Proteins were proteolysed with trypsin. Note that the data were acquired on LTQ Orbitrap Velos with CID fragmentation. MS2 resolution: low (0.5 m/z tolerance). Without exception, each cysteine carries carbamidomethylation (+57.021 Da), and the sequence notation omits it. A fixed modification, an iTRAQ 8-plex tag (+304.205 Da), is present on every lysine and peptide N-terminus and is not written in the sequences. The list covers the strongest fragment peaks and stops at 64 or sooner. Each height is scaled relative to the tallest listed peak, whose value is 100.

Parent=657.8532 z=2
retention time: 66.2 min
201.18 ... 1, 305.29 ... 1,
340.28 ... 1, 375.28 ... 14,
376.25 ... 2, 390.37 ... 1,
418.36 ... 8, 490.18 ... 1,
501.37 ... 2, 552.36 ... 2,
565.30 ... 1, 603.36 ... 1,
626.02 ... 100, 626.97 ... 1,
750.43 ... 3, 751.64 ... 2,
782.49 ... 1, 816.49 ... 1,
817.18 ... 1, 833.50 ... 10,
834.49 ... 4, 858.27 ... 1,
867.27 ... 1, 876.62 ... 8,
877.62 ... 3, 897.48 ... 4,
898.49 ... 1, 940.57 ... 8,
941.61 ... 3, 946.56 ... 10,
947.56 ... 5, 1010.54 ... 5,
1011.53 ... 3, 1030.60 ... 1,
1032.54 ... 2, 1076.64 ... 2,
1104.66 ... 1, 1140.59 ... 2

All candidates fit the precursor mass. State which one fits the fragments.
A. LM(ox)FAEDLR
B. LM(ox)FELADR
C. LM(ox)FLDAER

Which one? C, LM(ox)FLDAER. The b and y ions that match come to 7 for A, 7 for B and 10 for C.

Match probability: 0.99
Marked peaks: y3 375.28, y3 M+1 376.25, a1 390.37, b1 418.36, y6 750.43, y7 897.48, y7 M+1 898.49, b5 940.57, b5 M+1 941.61, b7 1140.59